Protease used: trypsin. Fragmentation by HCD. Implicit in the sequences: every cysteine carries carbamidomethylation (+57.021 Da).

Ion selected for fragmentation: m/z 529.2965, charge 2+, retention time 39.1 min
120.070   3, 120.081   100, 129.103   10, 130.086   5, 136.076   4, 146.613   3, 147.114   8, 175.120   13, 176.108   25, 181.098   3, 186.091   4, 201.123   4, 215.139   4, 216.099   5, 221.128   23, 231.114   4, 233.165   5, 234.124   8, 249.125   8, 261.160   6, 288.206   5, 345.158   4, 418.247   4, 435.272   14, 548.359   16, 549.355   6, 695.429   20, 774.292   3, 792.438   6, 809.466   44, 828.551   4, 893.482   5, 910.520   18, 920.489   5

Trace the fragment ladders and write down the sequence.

The precursor at m/z 529.2965 with charge 2+ has a neutral mass of 1056.578 Da.

With water plus a proton (19.018) as the starting point, the y ladder from the C-terminus reads:
y1 175.120: +156.102 = R
y2 288.206: +113.086 = L/I
y3 435.272: +147.066 = F
y4 548.359: +113.087 = L/I
y5 695.429: +147.070 = F
y6 809.466: +114.037 = N
y7 910.520: +101.054 = T
From: last y ion; to: whole peptide (MH+); difference: 147.07 = F

The peptide matched here is FTNFLFLR; its mass is calculated as 1056.576 Da. The masses do not tell L from I, so that choice is not read from the ladders.

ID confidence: confident, 99%
Marked peaks: imm. F = 120.081, y1 = 175.120, internal TN = 216.099, a2 = 221.128, b2-H2O = 231.114, internal FL-CO = 233.165, b2 = 249.125, internal FL = 261.160, y2 = 288.206, b3-H2O = 345.158, y3-NH3 = 418.247, y3 = 435.272, y4 = 548.359, y5 = 695.429, y6-NH3 = 792.438, y6 = 809.466, y7-NH3 = 893.482, y7 = 910.520